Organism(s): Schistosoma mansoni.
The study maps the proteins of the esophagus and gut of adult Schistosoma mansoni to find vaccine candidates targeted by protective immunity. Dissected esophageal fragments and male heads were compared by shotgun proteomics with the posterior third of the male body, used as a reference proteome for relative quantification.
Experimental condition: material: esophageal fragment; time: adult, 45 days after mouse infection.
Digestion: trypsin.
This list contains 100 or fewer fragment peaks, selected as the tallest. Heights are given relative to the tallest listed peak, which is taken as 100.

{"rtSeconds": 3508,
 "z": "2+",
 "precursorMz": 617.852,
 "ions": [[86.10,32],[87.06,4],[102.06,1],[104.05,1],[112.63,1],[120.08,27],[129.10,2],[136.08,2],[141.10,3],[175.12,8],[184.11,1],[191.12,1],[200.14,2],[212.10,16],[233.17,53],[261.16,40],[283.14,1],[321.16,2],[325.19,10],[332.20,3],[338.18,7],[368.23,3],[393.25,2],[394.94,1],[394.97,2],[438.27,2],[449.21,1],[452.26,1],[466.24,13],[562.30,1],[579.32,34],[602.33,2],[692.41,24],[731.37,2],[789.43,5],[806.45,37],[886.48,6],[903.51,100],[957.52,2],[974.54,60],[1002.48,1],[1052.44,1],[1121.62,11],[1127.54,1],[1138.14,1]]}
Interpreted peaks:
175.12 y1 +R
338.18 y2 +Y
466.24 y3 +Q
579.32 y4 +L
692.41 y5 +I
806.45 y6 +N
903.51 y7 +P
452.26 y7++
974.54 y8 +A
1121.62 y9 +F
261.16 b2 +IF
332.20 b3 +A
321.16 y2-NH3
449.21 y3-NH3
562.30 y4-NH3
789.43 y6-NH3
886.48 y7-NH3
957.52 y8-NH3
233.17 a2
184.11 internal PN-CO
212.10 internal PN
283.14 internal APN
325.19 internal PNI
438.27 internal PNIL
86.10 immonium L/I
87.06 immonium N
120.08 immonium F
136.08 immonium Y
Top candidate: IFAPNILQYR (99%)
Elemental formula: C59H91N15O14; Intensity explained: 95%; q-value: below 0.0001; Observed mass: 1233.689 Da; Order taken from the database: none